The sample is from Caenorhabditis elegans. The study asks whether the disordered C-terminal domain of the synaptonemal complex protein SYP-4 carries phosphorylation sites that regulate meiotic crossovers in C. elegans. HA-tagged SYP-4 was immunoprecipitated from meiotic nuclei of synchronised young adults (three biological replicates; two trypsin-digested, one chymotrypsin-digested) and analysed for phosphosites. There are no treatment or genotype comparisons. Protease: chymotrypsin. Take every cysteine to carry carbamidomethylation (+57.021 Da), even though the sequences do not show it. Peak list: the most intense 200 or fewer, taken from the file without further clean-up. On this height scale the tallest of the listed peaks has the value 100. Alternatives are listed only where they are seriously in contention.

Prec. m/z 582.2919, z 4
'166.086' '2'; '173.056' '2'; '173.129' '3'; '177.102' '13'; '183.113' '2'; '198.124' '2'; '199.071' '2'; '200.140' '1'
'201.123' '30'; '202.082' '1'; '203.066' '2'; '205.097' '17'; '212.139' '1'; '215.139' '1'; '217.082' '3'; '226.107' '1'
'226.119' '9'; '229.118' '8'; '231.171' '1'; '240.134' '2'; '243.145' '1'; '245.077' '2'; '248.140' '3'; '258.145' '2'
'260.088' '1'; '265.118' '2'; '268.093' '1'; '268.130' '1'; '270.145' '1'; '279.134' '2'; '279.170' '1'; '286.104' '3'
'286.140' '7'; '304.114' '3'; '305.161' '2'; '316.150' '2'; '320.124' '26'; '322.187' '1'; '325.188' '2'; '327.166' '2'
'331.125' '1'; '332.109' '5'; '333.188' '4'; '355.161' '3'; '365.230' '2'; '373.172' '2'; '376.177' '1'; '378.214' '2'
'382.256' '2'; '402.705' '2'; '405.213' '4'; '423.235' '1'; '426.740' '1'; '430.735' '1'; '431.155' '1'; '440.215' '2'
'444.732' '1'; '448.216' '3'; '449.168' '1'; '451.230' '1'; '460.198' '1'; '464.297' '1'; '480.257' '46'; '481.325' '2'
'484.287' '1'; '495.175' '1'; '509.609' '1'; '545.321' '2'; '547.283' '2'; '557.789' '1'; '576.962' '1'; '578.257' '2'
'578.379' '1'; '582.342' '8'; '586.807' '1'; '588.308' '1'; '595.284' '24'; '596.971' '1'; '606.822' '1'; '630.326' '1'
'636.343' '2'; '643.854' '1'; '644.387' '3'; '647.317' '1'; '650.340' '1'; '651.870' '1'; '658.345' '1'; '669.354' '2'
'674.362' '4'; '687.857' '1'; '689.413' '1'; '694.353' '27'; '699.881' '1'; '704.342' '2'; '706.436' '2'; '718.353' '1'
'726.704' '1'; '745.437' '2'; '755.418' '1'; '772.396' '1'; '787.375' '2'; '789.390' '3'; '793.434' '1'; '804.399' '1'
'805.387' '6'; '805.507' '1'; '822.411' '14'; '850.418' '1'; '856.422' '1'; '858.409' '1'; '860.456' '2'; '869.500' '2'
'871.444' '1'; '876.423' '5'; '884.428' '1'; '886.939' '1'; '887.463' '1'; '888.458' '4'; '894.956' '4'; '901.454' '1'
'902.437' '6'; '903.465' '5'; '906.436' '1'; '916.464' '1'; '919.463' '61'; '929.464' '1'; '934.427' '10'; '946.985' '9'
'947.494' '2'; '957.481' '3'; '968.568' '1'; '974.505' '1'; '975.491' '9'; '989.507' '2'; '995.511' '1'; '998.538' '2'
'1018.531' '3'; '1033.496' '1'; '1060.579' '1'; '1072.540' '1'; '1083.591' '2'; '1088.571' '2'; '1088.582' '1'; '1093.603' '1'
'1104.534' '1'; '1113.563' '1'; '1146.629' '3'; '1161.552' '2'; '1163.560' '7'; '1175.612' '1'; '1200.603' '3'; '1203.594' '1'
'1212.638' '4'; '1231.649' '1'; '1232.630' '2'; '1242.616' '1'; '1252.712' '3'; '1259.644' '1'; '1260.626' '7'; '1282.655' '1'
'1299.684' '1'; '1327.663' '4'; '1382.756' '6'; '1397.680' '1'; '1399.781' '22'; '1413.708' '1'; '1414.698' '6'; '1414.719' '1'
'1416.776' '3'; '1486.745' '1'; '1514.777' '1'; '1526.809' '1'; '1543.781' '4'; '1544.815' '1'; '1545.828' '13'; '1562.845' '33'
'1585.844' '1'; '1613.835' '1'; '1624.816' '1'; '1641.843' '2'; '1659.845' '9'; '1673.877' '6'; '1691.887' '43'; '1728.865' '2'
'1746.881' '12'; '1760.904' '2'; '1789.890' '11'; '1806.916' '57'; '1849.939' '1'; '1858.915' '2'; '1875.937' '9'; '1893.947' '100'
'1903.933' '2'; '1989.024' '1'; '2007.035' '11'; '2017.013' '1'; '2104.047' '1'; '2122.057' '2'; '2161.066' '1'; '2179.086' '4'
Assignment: FGDLSN(deam)EYPRKVPQVDGTRF
P(correct): 0.90
Not ruled out: none close
Modified residues: deamidation on N6
Calculated monoisotopic mass: 2325.1390 Da
Precursor mass error: -0.2 ppm
Bonds covered: 19 of 19
Protein match: Cytochrome b-c1 complex subunit 1, mitochondrial (ucr-1, P98080)
Residues: 239-258
Species: Caenorhabditis elegans
Neutral mass: 2325.138 Da
Fragment annotation:
y16: 1893.947
y8: 919.463
y15: 1806.916
y4: 480.257
y14: 1691.887
y13: 1562.845
LS internal: 201.123
y6: 694.353
b3: 320.124
y5: 595.284
y12: 1399.781
b2: 205.097
y7: 822.411
a2: 177.102
y13-17: 1545.828
y17: 2007.035
y15-17: 1789.890
y16-18: 1875.937
PQ internal: 226.119
DL internal: 229.118
GDL internal: 286.140
y8-17: 902.437
y14-18: 1673.877
y12-17: 1382.756
y7-17: 805.387
SN(deam)E internal: 332.109
y19: 2179.086
y15-18^2: 894.956
LS-28 internal: 173.129
y10: 1146.629
y9: 1018.531
N(deam)E-28 internal: 217.082
PRK internal: 382.256
PQVD internal: 440.215
VPQ internal: 325.188
PQ-28 internal: 198.124
y1: 166.086
GD internal: 173.056
SN(deam) internal: 203.066
PRKVPQ internal: 706.436
GDLS internal: 373.172
y18: 2122.057
N(deam)E internal: 245.077
YPRK internal: 545.321
LS-18 internal: 183.113
y2-17: 305.161
PRKV internal: 481.325
b17: 1903.933
DLS internal: 316.150
y5-17: 578.257
y7-18^2: 402.705
b19: 2161.066
y17-18: 1989.024
y17-17^2: 995.511
y11^2: 651.870
y18-18: 2104.047
SN(deam)EY internal: 495.175
y8-18^2: 451.230
y3: 423.235
y7-18: 804.399
y8-18: 901.454
PRKVP internal: 578.379
y2: 322.187
b13-18: 1486.745